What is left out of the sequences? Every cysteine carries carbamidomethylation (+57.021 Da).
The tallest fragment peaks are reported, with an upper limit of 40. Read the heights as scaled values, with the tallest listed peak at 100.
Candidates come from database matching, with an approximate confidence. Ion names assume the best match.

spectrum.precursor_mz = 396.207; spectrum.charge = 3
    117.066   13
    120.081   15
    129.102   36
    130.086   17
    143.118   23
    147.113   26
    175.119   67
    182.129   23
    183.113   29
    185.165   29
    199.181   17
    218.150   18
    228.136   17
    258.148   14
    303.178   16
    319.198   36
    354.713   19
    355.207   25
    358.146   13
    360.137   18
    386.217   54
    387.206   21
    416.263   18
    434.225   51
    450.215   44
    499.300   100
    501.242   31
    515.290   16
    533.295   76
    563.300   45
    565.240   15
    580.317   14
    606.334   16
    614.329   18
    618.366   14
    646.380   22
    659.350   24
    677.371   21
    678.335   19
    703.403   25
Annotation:
129.102 y1-H2O
130.086 y1-NH3
143.118 a2
147.113 y1
258.148 y4++
515.290 y4
659.350 y6
Proposed sequence: VADELGSPDRK
Match confidence: 0.90
Elemental formula: C49H83N15O19
Calculated mass: 1185.5990 Da
Bonds covered: 3 of 10
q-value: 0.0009
Precursor neutral mass: 1185.599 Da
Stretches of unproven order: V1-L5, G6-S7, P8-R10

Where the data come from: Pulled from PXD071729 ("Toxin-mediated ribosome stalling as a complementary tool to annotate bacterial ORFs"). Sample species: Mycobacterium tuberculosis H37Rv. Proteins were subjected to digestion with trypsin. Instrument of acquisition: Orbitrap Eclipse.